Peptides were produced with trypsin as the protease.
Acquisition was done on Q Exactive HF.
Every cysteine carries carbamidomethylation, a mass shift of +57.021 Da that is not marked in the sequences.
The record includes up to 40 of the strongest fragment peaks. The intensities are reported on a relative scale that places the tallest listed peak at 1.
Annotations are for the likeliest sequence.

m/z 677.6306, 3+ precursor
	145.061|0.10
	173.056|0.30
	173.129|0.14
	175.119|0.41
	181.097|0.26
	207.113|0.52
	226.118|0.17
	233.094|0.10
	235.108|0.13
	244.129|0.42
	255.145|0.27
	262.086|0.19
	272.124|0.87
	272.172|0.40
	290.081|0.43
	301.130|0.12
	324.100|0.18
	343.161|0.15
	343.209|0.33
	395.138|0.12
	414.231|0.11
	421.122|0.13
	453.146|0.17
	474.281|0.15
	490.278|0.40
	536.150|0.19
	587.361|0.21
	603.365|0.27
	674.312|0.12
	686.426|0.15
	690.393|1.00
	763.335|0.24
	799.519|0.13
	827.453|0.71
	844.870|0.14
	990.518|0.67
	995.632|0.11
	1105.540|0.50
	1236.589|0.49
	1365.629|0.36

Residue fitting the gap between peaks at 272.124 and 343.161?
The peaks are 71.037 apart, matching alanine (A) with residue mass 71.037.

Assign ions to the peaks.
175.119 [y(1)], 272.172 [y(2)], 343.209 [y(3)], 490.278 [y(4)], 603.365 [y(5)], 690.393 [y(6)], 827.453 [y(7)], 414.231 [y(7)^2+], 990.518 [y(8)], 1105.540 [y(9)], 1236.589 [y(10)], 1365.629 [y(11)], 763.335 [y(12)^2+], 844.870 [y(13)^2+], 173.056 [b(2)], 272.124 [b(3)], 343.161 [b(4)], 255.145 [y(2)-NH3], 674.312 [y(11)-H2O^2+], 145.061 [a(2)], 244.129 [a(3)], 207.113 [int. AY-CO], 235.108 [int. AY], 262.086 [int. CE-CO], 290.081 [int. CE], 301.130 [int. YH], 324.100 [int. YC], 395.138 [int. AYC], 421.122 [int. CEM], 453.146 [int. YCE], 536.150 [int. CEMD]

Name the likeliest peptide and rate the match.
DGVAYCEMDYHSLFAPR, probability 99%

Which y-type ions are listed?
y1, y2, y3, y4, y5, y6, y7, y8, y9, y10, y11, y12 and y13.

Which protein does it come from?
LIM zinc-binding domain-containing protein (DPMN_008445, A0A9D4MW54), residues 452 to 468.

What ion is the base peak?
You are looking at y(6) at m/z 690.393, which corresponds to the last 6 residues (SLFAPR), charge 1+.

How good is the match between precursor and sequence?
Calculated m/z 677.6294 implies an error of +1.8 ppm.